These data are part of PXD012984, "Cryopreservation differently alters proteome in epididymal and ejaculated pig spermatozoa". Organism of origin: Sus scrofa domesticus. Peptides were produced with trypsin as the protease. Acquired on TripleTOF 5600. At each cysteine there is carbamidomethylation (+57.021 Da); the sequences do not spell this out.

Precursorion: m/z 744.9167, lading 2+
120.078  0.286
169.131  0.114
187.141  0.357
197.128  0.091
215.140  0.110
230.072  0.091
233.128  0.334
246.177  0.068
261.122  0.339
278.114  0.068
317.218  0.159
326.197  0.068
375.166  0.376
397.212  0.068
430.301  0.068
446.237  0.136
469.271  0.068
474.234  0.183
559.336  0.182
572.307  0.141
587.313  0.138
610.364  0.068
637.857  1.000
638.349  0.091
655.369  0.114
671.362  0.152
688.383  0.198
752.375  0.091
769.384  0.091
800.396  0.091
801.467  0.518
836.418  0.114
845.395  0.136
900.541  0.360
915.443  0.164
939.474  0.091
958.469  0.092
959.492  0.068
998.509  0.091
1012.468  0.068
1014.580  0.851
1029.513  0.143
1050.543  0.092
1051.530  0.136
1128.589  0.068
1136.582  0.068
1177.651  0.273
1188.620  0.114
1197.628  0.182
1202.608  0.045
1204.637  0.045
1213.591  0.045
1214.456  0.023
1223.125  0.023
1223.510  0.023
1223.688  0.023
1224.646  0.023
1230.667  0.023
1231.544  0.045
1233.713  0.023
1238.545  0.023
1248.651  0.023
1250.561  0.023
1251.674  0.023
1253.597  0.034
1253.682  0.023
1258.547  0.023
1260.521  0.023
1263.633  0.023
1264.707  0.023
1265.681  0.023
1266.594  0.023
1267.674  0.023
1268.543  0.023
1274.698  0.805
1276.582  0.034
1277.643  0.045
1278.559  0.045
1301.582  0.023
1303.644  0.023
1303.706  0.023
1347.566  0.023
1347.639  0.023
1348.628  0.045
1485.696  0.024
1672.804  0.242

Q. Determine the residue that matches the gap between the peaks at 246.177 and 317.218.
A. Peak-to-peak difference 71.041; matches alanine (A), residue mass 71.037.

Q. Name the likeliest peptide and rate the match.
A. TLPYNVIEEIAVK 0.99

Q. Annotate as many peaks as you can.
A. y(2) = 246.177, y(3) = 317.218, y(4) = 430.301, y(5) = 559.336, y(6) = 688.383, y(7) = 801.467, y(8) = 900.541, y(9) = 1014.580, y(10) = 1177.651, y(11) = 1274.698, y(11)++ = 637.857, b(2) = 215.140, y(6)-NH3 = 671.362, b(2)-H2O = 197.128, a(2) = 187.141, int PY-CO = 233.128, int PY = 261.122, int YN = 278.114, int PYN = 375.166, int PYNV = 474.234, int PYNVI = 587.313